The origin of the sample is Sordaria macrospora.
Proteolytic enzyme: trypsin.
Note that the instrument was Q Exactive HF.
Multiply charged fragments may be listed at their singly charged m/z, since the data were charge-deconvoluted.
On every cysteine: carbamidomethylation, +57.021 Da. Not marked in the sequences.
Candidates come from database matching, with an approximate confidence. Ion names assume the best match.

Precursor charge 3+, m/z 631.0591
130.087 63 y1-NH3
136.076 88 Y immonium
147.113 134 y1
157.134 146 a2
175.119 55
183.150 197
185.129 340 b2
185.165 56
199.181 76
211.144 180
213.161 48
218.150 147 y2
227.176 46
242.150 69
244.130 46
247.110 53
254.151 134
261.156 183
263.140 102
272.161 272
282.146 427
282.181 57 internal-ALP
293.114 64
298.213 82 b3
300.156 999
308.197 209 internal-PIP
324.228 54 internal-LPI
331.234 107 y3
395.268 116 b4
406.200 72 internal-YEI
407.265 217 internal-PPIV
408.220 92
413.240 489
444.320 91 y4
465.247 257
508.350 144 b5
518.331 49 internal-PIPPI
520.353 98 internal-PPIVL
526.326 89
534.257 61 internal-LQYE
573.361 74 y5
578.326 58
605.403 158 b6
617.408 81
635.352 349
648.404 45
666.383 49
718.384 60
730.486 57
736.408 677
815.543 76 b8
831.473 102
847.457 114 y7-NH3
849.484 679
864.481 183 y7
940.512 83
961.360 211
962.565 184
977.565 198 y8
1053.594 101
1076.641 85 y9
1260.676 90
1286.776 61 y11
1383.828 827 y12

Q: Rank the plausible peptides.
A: LALPIPPIVLQYEIIAK
Confidence: 99%